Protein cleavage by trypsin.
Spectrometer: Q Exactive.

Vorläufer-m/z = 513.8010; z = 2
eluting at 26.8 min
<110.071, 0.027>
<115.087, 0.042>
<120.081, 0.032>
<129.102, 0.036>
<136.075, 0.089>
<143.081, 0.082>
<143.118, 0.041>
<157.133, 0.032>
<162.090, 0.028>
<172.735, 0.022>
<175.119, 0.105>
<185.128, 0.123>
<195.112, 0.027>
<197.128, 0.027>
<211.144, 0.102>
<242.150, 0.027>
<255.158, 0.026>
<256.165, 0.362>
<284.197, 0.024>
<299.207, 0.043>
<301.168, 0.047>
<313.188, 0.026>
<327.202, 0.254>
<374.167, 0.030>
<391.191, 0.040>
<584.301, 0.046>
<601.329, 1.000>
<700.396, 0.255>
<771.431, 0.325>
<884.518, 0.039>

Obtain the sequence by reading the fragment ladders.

Precursor m/z 513.8010 at 2+ works out to 1025.587 Da neutral mass.

With water plus a proton (19.018) as the starting point, the y ladder from the C-terminus reads:
y1 175.119: +156.101 = R
y3 391.191: +216.072 = a mass that would fit D + T, or E + S
y5 601.329: +210.138 = a mass that would fit L/I + P
y6 700.396: +99.067 = V
y7 771.431: +71.035 = A
y8 884.518: +113.087 = L/I
From the last y ion to the whole peptide (MH+): 142.08 = possibly A + A

Reading the b ions from the N-terminus, with a proton (1.007) as the start:
b2 143.081: +142.074 = possibly A + A
b3 256.165: +113.084 = L/I
b4 327.202: +71.037 = A

That gives [gap 142.074]LAV[gap 210.138][gap 216.072]R; these steps do not settle the rest. Leu and Ile weigh the same, so both are written L.

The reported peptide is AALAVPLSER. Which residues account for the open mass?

142.074 Da is AA, whose residues add up to 142.074.
210.138 Da is PL, whose residues add up to 210.137.
216.072 Da is SE, whose residues add up to 216.075.
Calculated mass 1025.587 Da; observed 1025.587 Da.

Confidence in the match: 99%
Interpreted peaks:
115.087,a2
143.081,b2
157.133,internal AL-CO
175.119,y1
185.128,internal AL
197.128,internal VP
211.144,internal PL
256.165,b3
284.197,internal LAV
299.207,a4
301.168,y5(2+)
327.202,b4
374.167,y3-NH3
391.191,y3
584.301,y5-NH3
601.329,y5
700.396,y6
771.431,y7
884.518,y8